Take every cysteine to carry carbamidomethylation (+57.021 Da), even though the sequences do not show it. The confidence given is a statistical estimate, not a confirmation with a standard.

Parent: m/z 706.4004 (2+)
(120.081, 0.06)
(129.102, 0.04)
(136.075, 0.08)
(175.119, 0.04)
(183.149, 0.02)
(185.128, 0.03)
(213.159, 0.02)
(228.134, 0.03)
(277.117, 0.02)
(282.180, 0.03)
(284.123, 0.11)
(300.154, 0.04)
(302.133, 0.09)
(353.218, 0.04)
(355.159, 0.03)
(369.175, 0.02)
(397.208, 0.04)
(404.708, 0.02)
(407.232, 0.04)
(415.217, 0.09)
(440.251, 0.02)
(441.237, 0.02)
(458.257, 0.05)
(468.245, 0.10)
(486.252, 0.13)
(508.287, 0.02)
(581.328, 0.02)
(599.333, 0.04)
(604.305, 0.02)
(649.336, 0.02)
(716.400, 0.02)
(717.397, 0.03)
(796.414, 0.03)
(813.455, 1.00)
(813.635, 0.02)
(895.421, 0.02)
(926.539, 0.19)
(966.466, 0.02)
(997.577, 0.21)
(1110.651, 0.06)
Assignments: 175.119 [y1]; 185.128 [int LA]; 213.159 [int VL]; 282.180 [int ALP]; 284.123 [b3-H2O]; 302.133 [b3]; 397.208 [b4-H2O]; 407.232 [y8++]; 415.217 [b4]; 458.257 [a5]; 468.245 [b5-H2O]; 486.252 [b5]; 581.328 [b6-H2O]; 599.333 [b6]; 716.400 [y7]; 813.455 [y8]; 926.539 [y9]; 997.577 [y10]; 1110.651 [y11]
Assignment: DSVLALPGALQATR
Estimated confidence: 0.90
Precursor error: +2.2 ppm
Intensity explained: 80%
From protein: Claudin-7 (Cldn7, Q9Z261)
Precursor neutral mass: 1410.786 Da
Termini: one end was not made by the enzyme

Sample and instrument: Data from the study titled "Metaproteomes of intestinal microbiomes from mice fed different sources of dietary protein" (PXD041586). Sample details: strain: C57BL/6J; material: feces; treatment: 20% casein protein diet. The peptides come from proteins digested with trypsin. Note that the data were acquired on Q Exactive HF with HCD fragmentation.